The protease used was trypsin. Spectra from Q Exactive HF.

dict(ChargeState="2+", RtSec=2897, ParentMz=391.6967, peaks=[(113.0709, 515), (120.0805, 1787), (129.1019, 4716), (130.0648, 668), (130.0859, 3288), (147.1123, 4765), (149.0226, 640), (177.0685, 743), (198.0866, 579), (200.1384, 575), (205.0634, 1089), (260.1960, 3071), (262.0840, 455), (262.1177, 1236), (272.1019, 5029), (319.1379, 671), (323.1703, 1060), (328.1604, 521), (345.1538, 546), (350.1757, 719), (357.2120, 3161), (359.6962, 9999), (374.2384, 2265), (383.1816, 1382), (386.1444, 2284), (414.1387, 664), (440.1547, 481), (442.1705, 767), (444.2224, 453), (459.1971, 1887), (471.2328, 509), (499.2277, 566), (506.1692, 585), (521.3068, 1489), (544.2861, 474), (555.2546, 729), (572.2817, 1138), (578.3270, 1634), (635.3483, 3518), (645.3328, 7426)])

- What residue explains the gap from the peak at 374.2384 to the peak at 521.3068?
  The residue mass of phenylalanine (F) is 147.0684, which matches the gap of 147.0684.

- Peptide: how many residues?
  The peptide is 7 residues long.

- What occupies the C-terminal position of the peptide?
  K, that is, lysine.

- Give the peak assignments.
  147.1123 (y1+ +K), 260.1960 (y2+ +L), 374.2384 (y3+ +N), 521.3068 (y4+ +F), 578.3270 (y5+ +G), 635.3483 (y6+ +G), 205.0634 (b2+ +M[+15.9949]G), 262.0840 (b3+ +G), 129.1019 (y1-H2O+), 130.0859 (y1-NH3+), 357.2120 (y3-NH3+), 198.0866 (b3-CH4SO+), 345.1538 (b4-CH4SO+), 459.1971 (b5-CH4SO+), 506.1692 (b5-NH3+), 572.2817 (b6-CH4SO+), 177.0685 (a2+), 359.6962 (prec-CH4SO++), 383.1816 (prec-NH3++), 262.1177 (GGF internal), 319.1379 (GFN internal), 120.0805 (imm. F)

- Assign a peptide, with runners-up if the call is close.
  * M[+15.9949]GGFNLK (firm)

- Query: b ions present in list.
  b2 and b3.

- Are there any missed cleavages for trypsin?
  None.

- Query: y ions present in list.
  y1, y2, y3, y4, y5 and y6.

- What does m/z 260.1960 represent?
  m/z 260.1960 is due to y2+, that is, the last 2 residues (LK), charge 1+.